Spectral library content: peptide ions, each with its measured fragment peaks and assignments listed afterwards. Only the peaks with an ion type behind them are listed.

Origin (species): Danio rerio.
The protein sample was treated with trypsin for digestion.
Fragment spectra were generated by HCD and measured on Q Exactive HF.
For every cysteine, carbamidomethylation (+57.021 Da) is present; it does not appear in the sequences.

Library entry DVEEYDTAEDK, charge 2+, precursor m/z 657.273
147.113:3% y1
187.108:100% a2
215.103:31% b2
241.082:6% int EE-H2O
259.093:10% int EE
262.139:12% y2
279.099:4% int YD
344.146:9% b3
373.171:4% y3-H2O
391.183:7% y3
412.178:3% y7-H2O++
462.220:7% y4
473.183:4% b4
563.270:16% y5
678.295:23% y6
841.358:35% y7
952.393:5% y8-H2O
970.400:28% y8
1081.428:12% y9-H2O
1099.443:41% y9
Confidence: 99%

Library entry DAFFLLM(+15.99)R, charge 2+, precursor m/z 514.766
159.077:32% a2
187.071:37% b2
334.139:31% b3
435.235:61% y3
484.324:58% y4-CH4SO
548.321:100% y4
631.388:87% y5-CH4SO
695.391:100% y5
Confidence: 99%

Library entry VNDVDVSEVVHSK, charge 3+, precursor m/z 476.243
147.112:20% y1
214.117:12% b2
234.146:15% y2
329.148:73% b3
353.189:14% y3-H2O
371.205:54% y3
393.209:20% y7++
444.173:26% int NDVD
470.273:31% y4
569.342:30% y5
698.377:24% y6
767.406:14% y7-H2O
785.415:100% y7
884.487:34% y8
999.509:48% y9
Confidence: 99%

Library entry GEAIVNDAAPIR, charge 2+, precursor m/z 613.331
175.119:21% y1
187.071:32% b2
258.108:80% b3
371.194:16% b4
385.259:22% y3
456.292:17% y4
527.331:18% y5
642.359:16% y6
756.409:74% y7
855.466:100% y8
Confidence: 99%

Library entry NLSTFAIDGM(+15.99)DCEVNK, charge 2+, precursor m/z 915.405
200.139:100% a2
228.135:83% b2
261.156:33% y2
398.203:30% b4-H2O
407.194:21% int STFA
546.262:20% b5-NH3
634.320:39% b6
649.293:22% y5
968.374:58% y8
1083.412:91% y9
1196.489:55% y10
1267.526:57% y11
1414.606:29% y12
1602.658:39% y14
Confidence: 99%